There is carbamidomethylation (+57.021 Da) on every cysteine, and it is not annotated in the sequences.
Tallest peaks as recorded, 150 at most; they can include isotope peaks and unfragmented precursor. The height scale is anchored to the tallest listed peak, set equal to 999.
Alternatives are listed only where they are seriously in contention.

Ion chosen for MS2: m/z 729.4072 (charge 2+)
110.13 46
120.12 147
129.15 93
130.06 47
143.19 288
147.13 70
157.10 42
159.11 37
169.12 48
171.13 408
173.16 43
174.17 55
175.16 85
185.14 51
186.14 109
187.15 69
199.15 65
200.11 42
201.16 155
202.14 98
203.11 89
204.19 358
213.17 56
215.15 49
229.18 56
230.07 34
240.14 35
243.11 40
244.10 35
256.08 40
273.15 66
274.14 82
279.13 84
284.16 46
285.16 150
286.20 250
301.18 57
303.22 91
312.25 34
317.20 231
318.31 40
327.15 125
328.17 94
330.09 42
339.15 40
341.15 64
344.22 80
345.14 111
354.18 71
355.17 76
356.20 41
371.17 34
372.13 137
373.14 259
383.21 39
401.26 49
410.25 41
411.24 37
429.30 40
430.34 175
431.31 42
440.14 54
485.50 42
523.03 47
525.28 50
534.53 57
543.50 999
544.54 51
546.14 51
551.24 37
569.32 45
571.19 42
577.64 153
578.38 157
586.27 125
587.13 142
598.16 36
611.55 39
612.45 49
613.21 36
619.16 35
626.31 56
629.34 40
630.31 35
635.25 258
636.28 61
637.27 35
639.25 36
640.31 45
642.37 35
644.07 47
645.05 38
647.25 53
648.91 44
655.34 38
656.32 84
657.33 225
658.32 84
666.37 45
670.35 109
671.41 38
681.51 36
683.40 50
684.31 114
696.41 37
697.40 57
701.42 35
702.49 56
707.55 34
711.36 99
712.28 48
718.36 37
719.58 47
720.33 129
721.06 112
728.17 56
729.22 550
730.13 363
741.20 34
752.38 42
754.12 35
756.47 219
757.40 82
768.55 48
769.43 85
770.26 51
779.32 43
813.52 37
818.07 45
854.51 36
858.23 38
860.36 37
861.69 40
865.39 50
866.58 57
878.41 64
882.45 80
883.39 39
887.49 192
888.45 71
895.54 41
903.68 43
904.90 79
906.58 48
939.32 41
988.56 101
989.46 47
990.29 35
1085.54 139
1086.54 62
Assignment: VAN(deam)SPTMVNLLLGK [highly likely, 90%]
Mods: deamidation on N3 | Calculated monoisotopic mass: 1456.7960 Da | Precursor mass error: +2.7 ppm | Share of listed intensity explained: 39% | From protein: Ankyrin repeat domain-containing protein 11 (Ankrd11, E9Q4F7) | Position in protein: 273-286 | Organism: Mus musculus | Residues the ladder does not order: V1-A2, N9-L10
Marked peaks:
y1-H2O: 129.15
a2: 143.19
y1: 147.13
b2: 171.13
y2-H2O: 186.14
y2: 204.19
b3: 286.20
y3: 317.20
a4: 345.14
b4-H2O: 355.17
b4: 373.14
y4: 430.34
y4 13C: 431.31
y5 or y10^2: 543.50
b6: 571.19
y11^2: 587.13
y6: 657.33
y6 13C: 658.32
b7-H2O: 684.31
parent-H2O^2: 720.33
y7: 756.47
y7 13C: 757.40
y8: 887.49
y8 13C: 888.45
y9: 988.56
y9 13C: 989.46
y10: 1085.54
y10 13C: 1086.54

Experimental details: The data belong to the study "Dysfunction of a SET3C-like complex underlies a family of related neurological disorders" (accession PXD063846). The sample originates from Mus musculus. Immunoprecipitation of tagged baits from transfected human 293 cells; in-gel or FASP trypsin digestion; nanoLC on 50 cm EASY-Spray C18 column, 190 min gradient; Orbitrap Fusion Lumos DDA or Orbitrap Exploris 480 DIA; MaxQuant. The sample: material: cells; treatment: bait: wild-type EGFP-ANKRD11. The enzyme used for digestion was trypsin. How were the ions fragmented? By HCD. Fragments were measured at unit resolution, so match them within 0.5 m/z.